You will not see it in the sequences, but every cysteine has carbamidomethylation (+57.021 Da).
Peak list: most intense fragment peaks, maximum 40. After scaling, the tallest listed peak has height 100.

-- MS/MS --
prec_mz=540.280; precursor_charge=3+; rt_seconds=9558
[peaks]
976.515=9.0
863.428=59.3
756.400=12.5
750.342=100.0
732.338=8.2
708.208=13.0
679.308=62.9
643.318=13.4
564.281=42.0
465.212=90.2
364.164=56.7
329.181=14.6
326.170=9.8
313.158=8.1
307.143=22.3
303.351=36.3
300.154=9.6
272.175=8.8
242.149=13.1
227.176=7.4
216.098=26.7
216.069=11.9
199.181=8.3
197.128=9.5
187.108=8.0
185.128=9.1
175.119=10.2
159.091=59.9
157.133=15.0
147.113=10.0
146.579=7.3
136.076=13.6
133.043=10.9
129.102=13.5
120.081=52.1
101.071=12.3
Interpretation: GALWSQILADVTGCK, probability 0.99
Modified residues: only the fixed ones
Molecular formula: C71H115N19O22S
Share of listed intensity explained: 78%
Cleavages seen: 10 of 14
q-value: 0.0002
Stretches of unproven order: G1-L3, W4-Q6
Matched peaks: 147.113 [y1], 307.143 [y2], 364.164 [y3], 465.212 [y4], 564.281 [y5], 679.308 [y6], 750.342 [y7], 863.428 [y8], 976.515 [y9], 242.149 [b3], 643.318 [b6], 756.400 [b7], 129.102 [y1-H2O], 732.338 [y7-H2O], 101.071 [a2], 157.133 [int(AL-CO)], 185.128 [int(AL)], 199.181 [int(IL-CO)], 216.098 [int(SQ)], 227.176 [int(IL)], 300.154 [int(LAD)], 329.181 [int(SQI)], 133.043 [immonium C(cam)], 159.091 [immonium W]

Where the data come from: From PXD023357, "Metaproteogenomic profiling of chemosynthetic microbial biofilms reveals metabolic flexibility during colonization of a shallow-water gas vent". Sample details: organism: microbial mat metagenome (Epsilon- and Gammaproteobacteria); material: filamentous microbial biofilm; setting: shallow-water marine gas vent, about 3 m depth; extract: total protein, Laemmli buffer and urea, in-gel trypsin digest; method: label-free nanoLC-MS/MS, C18, Q Exactive HF, data-dependent acquisition. Cleaved with trypsin.